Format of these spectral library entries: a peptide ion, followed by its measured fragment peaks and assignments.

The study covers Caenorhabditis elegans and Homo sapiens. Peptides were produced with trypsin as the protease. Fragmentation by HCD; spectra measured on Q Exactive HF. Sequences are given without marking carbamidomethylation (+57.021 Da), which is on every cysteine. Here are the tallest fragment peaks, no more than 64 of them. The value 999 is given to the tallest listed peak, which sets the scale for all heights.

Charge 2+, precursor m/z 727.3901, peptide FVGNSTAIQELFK
101.071  119 <Q immonium>
102.055  81 <E immonium>
110.072  219
115.087  45
120.081  999 <F immonium>
129.102  192 <y1-H2O>
130.066  93
130.087  120 <y1-NH3>
131.081  42
136.076  377
141.102  54
143.118  69
147.113  237 <y1>
157.096  69 <int VG>
157.134  48 <int AI-CO>
159.076  69
159.092  118
169.097  46
169.133  81
171.113  90
173.092  51 <int TA>
173.129  83
175.119  192
183.150  92
185.092  44
185.128  43 <int AI>
185.165  65
187.107  69
187.144  61
197.128  57
199.181  42
201.124  143
207.113  58
211.144  72
213.160  51
215.139  64
217.135  47
219.149  639 <a2>
226.118  52
229.117  71
233.128  83
235.109  46
242.150  57 <int IQ>
244.165  64
247.145  158 <b2>
294.181  91 <y2>
371.191  43 <int IQE>
527.304  90
536.309  56 <y4>
570.335  49
598.334  105
641.370  66
664.371  71 <y5>
669.366  60
777.447  62 <y6>
820.387  48
848.502  67 <y7>
949.526  51 <y8>
976.471  50
977.470  52
1036.560  45 <y9>
1105.526  43
1190.593  56 <y11-NH3>
1207.639  168 <y11>
Match probability: 0.99

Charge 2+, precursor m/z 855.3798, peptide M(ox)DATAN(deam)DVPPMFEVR
120.081  274 <F immonium>
129.102  188
130.086  120
133.061  173
136.076  288
147.113  192
169.097  132
171.112  80
173.092  100 <int AT>
173.128  79
175.119  424 <y1>
185.092  172
187.108  332 <int DV-CO>
197.128  101 <int VP>
199.073  164 <b2-CH4SO>
199.108  109
200.140  82
201.123  111
211.144  82
213.087  161
215.103  218 <int DV>
216.098  162
217.063  88
227.066  80
227.102  92
228.134  80
242.149  144
244.093  663
263.070  511 <b2>
270.108  144 <b3-CH4SO>
274.188  198 <y2>
286.140  99
302.716  88
312.155  133 <int DVP>
334.107  489 <b3>
341.145  85
344.146  239
357.177  133
417.143  238 <b4-H2O>
419.242  120
435.155  132 <b4>
732.371  201
733.376  205
772.425  87
778.390  124 <y6>
837.484  202
858.418  105 <y7-NH3>
862.413  108
875.447  999 <y7>
937.516  110
974.517  439 <y8>
1009.479  111
1022.536  127
1089.539  249 <y9>
1164.591  122
1165.587  159
1203.584  134
1204.569  416 <y10>
1223.572  91
1224.581  263
1275.602  325 <y11>
1276.589  79
1352.642  80
1376.660  163 <y12>
Match probability: 0.98